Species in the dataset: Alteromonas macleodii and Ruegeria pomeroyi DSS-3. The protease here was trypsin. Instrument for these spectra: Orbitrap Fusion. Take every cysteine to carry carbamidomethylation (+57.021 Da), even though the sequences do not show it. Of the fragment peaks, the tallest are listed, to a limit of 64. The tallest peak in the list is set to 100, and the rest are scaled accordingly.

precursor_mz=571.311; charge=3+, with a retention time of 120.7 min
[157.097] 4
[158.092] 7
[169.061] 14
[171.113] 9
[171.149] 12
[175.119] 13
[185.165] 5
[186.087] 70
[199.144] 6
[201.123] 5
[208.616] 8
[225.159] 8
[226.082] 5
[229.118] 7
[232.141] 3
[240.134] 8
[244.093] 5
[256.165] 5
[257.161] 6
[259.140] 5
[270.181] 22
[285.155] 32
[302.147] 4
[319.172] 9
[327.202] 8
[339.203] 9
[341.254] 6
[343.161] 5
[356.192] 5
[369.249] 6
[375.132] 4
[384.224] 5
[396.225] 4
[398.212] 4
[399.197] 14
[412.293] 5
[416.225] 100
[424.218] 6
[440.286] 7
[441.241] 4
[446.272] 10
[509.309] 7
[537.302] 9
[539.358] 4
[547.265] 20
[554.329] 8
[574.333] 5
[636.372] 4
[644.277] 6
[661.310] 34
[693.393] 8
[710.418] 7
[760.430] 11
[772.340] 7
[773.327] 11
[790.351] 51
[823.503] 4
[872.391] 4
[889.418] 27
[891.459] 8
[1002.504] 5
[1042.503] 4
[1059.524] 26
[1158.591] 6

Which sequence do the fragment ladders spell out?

The uncharged mass of the precursor at m/z 571.311 (3+) is 1710.911 Da.

From a start of water plus a proton (19.018), the y ions read from the C-terminal end:
y1 175.119: +156.101 = R
y2 232.141: +57.022 = G
y3 319.172: +87.031 = S
y4 416.225: +97.053 = P
y5 547.265: +131.040 = M
y6 661.310: +114.045 = N
y7 790.351: +129.041 = E
y8 889.418: +99.067 = V
y9 1002.504: +113.086 = L/I
y10 1059.524: +57.020 = G
y11 1158.591: +99.067 = V
Gap from the last y ion to MH+: 553.33 = an unread stretch

The b-ion series, read from the N-terminus, with a start of 1.007 (one proton):
b2 186.087: +185.080 = possibly A + N, or G + Q
b3 285.155: +99.068 = V
b4 384.224: +99.069 = V
b5 441.241: +57.017 = G
b6 554.329: +113.088 = L/I
b? 710.418: +156.089 = possibly R, or G + V
b? 823.503: +113.085 = L/I

Partial sequence: {185.080}VVGLVGLVENMPSGR. Each L may be isoleucine.

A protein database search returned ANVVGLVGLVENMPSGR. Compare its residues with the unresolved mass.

The gap of 185.080 is AN, calculated 185.080.
Whole peptide: calculated 1710.909 Da, measured 1710.911.

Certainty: near certain
Peak labels:
m/z 157.097: internal VG
m/z 158.092: a2
m/z 169.061: b2-NH3
m/z 171.113: internal GL
m/z 175.119: y1
m/z 186.087: b2
m/z 201.123: internal VE-CO
m/z 208.616: y4^2+
m/z 226.082: internal EN-H2O
m/z 229.118: internal VE
m/z 232.141: y2
m/z 244.093: internal EN
m/z 257.161: a3
m/z 270.181: internal VGL
m/z 285.155: b3
m/z 302.147: y3-NH3
m/z 319.172: y3
m/z 327.202: internal GLVG
m/z 343.161: internal VEN
m/z 369.249: internal VVGL
m/z 375.132: internal ENM
m/z 384.224: b4
m/z 398.212: y4-H2O
m/z 399.197: y4-NH3
m/z 416.225: y4
m/z 424.218: b5-NH3
m/z 441.241: b5
m/z 537.302: b6-NH3
m/z 547.265: y5
m/z 554.329: b6
m/z 636.372: b7-NH3
m/z 644.277: y6-NH3
m/z 661.310: y6
m/z 693.393: b8-NH3
m/z 710.418: b8
m/z 772.340: y7-H2O
m/z 773.327: y7-NH3
m/z 790.351: y7
m/z 823.503: b9
m/z 872.391: y8-NH3
m/z 889.418: y8
m/z 1002.504: y9
m/z 1042.503: y10-NH3
m/z 1059.524: y10
m/z 1158.591: y11
Likely also present: VVGDMALMMVSQGLTR (3+, m/z 569.96): b2 199.144, b3 256.165, y4 446.272, y5 574.333, y7 760.430